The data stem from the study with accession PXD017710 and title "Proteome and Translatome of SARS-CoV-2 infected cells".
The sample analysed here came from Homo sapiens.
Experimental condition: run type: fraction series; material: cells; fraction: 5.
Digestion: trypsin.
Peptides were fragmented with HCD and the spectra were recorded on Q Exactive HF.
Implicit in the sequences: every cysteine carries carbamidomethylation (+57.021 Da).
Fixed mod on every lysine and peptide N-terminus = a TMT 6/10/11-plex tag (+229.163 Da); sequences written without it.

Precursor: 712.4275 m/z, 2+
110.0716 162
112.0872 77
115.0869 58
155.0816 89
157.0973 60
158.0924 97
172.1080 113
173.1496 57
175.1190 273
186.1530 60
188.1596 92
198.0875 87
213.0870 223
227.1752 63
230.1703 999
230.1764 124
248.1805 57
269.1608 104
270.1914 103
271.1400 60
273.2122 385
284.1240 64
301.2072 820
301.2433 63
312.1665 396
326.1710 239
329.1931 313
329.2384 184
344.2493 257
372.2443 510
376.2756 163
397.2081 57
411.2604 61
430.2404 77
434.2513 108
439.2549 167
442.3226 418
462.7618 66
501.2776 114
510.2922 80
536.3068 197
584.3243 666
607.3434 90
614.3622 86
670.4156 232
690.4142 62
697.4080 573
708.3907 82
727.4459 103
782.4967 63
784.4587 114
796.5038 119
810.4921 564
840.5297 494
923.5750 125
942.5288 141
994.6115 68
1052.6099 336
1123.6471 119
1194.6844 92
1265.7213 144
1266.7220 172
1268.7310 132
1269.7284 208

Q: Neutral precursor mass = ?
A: First m/z − 1.00728, then × 2: 1422.840 Da.

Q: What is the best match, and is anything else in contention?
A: AAPDILIATPGR
Chance of being right: 0.99

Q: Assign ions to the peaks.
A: y(1) (175.1190); y(3) (329.1931); y(4) (430.2404); y(5) (501.2776); y(6) (614.3622); y(7) (727.4459); y(8) (840.5297); y(10) (1052.6099); y(11) (1123.6471); b(1) (301.2072); b(2) (372.2443); b(4) (584.3243); b(5) (697.4080); b(6) (810.4921); b(7) (923.5750); b(8) (994.6115); y(1)-17 (158.0924); y(3)-17 (312.1665); a(1) (273.2122); a(2) (344.2493); a(6) (782.4967); int PG (155.0816); int PD (213.0870); int IL (227.1752); int APD (284.1240); int PDI (326.1710); int APDI (397.2081); int PDIL (439.2549); immonium R-17 (112.0872); whole tag (230.1703)
Likely interfering peptide: VLPMNTGVEAGETACK (3+), giving y(1) (376.2756); b(2) (442.3226); y(2) (536.3068); y(3) (607.3434); b(4) (670.4156); y(4) (708.3907); b(5) (784.4587); b(7) (942.5288)